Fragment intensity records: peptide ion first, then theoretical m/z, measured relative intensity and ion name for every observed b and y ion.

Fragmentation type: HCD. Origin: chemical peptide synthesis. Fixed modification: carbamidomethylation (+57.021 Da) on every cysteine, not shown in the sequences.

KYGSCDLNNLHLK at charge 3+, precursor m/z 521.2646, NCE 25
- 147.11 | 140 y1
- 260.20 | 180 y2
- 292.17 | 70 b2
- 298.63 | 30 b5(2+)
- 312.70 | 50 y5(2+)
- 349.19 | 20 b3
- 356.14 | 160 b6(2+)
- 369.72 | 120 y6(2+)
- 397.26 | 190 y3
- 412.68 | 40 b7(2+)
- 426.26 | 280 y7(2+)
- 436.22 | 50 b4
- 469.71 | 40 b8(2+)
- 483.77 | 30 y8(2+)
- 510.34 | 190 y4
- 526.73 | 80 b9(2+)
- 563.79 | 50 y9(2+)
- 583.27 | 20 b10(2+)
- 596.25 | 80 b5
- 607.30 | 50 y10(2+)
- 624.38 | 380 y5
- 635.81 | 370 y11(2+)
- 651.80 | 260 b11(2+)
- 708.34 | 240 b12(2+)
- 711.28 | 1000 b6
- 717.35 | 800 y12(2+)
- 738.43 | 670 y6
- 824.36 | 190 b7
- 851.51 | 90 y7
- 938.40 | 80 b8
- 966.54 | 60 y8
- 1052.45 | 60 b9
- 1165.53 | 60 b10

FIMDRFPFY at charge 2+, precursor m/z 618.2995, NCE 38
- 182.08 | 110 y1
- 261.16 | 100 b2
- 329.15 | 60 y2
- 332.17 | 20 b5(2+)
- 392.20 | 20 b3
- 426.20 | 130 y3
- 507.23 | 10 b4
- 573.27 | 30 y4
- 663.33 | 170 b5
- 729.37 | 160 y5
- 810.40 | 120 b6
- 844.40 | 170 y6
- 907.45 | 20 b7
- 975.44 | 1000 y7
- 1054.52 | 40 b8
- 1088.52 | 110 y8

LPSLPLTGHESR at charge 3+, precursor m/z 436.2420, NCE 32
- 175.12 | 20 y1
- 211.14 | 180 b2
- 262.15 | 120 y2
- 264.63 | 90 y4(2+)
- 293.14 | 50 y5(2+)
- 298.18 | 90 b3
- 343.66 | 80 y6(2+)
- 391.19 | 100 y3
- 400.21 | 70 y7(2+)
- 411.26 | 20 b4
- 448.73 | 1000 y8(2+)
- 505.27 | 100 y9(2+)
- 508.31 | 20 b5
- 528.25 | 60 y4
- 548.79 | 60 y10(2+)
- 585.27 | 180 y5
- 597.32 | 20 y11(2+)
- 686.32 | 350 y6
- 799.41 | 110 y7
- 896.46 | 370 y8
- 1009.54 | 10 y9
- 1096.57 | 20 y10

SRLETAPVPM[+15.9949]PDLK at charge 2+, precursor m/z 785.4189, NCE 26
- 147.11 | 120 y1
- 244.14 | 20 b2
- 260.20 | 650 y2
- 472.28 | 340 y4
- 486.27 | 80 b4
- 587.31 | 30 b5
- 655.82 | 150 b12(2+)
- 658.35 | 160 b6
- 712.37 | 90 b13(2+)
- 716.36 | 560 y6
- 854.47 | 1000 b8
- 912.49 | 140 y8
- 983.52 | 30 y9
- 1098.56 | 270 b10
- 1310.64 | 410 b12
- 1423.72 | 100 b13

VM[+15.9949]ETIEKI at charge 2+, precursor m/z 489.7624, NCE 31
- 132.10 | 440 y1
- 247.11 | 790 b2
- 260.20 | 1000 y2
- 389.24 | 420 y3
- 440.23 | 200 y7(2+)
- 477.20 | 200 b4
- 502.32 | 270 y4
- 603.37 | 430 y5
- 732.41 | 1000 y6
- 879.45 | 900 y7

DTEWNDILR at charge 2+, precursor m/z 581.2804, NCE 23
- 175.12 | 160 y1
- 217.08 | 300 b2
- 288.20 | 200 y2
- 346.12 | 250 b3
- 401.29 | 100 y3
- 408.72 | 50 y6(2+)
- 473.24 | 230 y7(2+)
- 516.31 | 200 y4
- 523.77 | 70 y8(2+)
- 532.20 | 110 b4
- 630.36 | 650 y5
- 646.25 | 30 b5
- 761.27 | 30 b6
- 816.44 | 1000 y6
- 874.36 | 40 b7
- 945.48 | 460 y7
- 987.44 | 30 b8

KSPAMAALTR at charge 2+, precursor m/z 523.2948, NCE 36
- 175.12 | 130 y1
- 216.13 | 120 b2
- 276.17 | 30 y2
- 389.25 | 40 y3
- 415.73 | 280 y8(2+)
- 460.29 | 170 y4
- 531.32 | 330 y5
- 662.37 | 530 y6
- 733.40 | 460 y7
- 830.46 | 1000 y8
- 917.49 | 510 y9

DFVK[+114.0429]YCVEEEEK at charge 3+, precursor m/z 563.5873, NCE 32
- 147.11 | 320 y1
- 263.10 | 910 b2
- 276.16 | 360 y2
- 362.17 | 120 b3
- 405.20 | 180 y3
- 461.69 | 70 y7(2+)
- 534.24 | 350 y4
- 604.31 | 110 b4
- 663.28 | 1000 y5
- 664.30 | 630 y9(2+)
- 713.83 | 290 y10(2+)
- 762.35 | 780 y6
- 922.38 | 810 y7
- 927.40 | 70 b6
- 1085.45 | 980 y8

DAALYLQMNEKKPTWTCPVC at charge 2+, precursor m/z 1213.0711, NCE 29
- 179.05 | 200 y1
- 187.07 | 100 b2
- 258.11 | 610 b3
- 278.12 | 80 y2
- 371.19 | 640 b4
- 375.17 | 1000 y3
- 534.26 | 530 b5
- 535.20 | 420 y4
- 636.25 | 90 y5
- 647.34 | 290 b6
- 760.36 | 20 y12(2+)
- 775.40 | 130 b7
- 822.33 | 70 y6
- 889.90 | 50 y14(2+)
- 906.44 | 120 b8
- 946.45 | 140 y15(2+)
- 1020.43 | 440 y8
- 1025.99 | 70 b17(2+)
- 1027.98 | 180 y16(2+)
- 1074.52 | 30 b18(2+)
- 1084.52 | 110 y17(2+)
- 1120.04 | 60 y18(2+)
- 1124.05 | 260 b19(2+)
- 1148.52 | 210 y9
- 1149.52 | 170 b10
- 1155.56 | 100 y19(2+)
- 1276.62 | 210 y10
- 1277.62 | 90 b11
- 1405.71 | 390 b12
- 1519.70 | 180 y12
- 1603.81 | 40 b14
- 1650.74 | 190 y13
- 1778.80 | 120 y14
- 1789.89 | 70 b15
- 1890.94 | 70 b16
- 1891.89 | 130 y15

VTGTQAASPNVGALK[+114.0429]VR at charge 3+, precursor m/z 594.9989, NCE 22
- 175.12 | 70 y1
- 201.12 | 340 b2
- 274.19 | 120 y2
- 315.21 | 100 y4(2+)
- 350.73 | 30 y5(2+)
- 359.19 | 90 b4
- 379.24 | 250 y6(2+)
- 428.77 | 80 y7(2+)
- 487.25 | 100 b5
- 516.33 | 270 y3
- 534.32 | 550 y9(2+)
- 558.29 | 130 b6
- 577.84 | 250 y10(2+)
- 613.35 | 270 y11(2+)
- 629.33 | 100 b7
- 629.41 | 290 y4
- 648.87 | 370 y12(2+)
- 700.45 | 220 y5
- 712.90 | 250 y13(2+)
- 716.36 | 120 b8
- 757.47 | 1000 y6
- 763.43 | 70 y14(2+)
- 791.94 | 540 y15(2+)
- 842.46 | 160 y16(2+)
- 856.54 | 90 y7
- 927.45 | 320 b10
- 1026.52 | 60 b11
- 1067.63 | 160 y9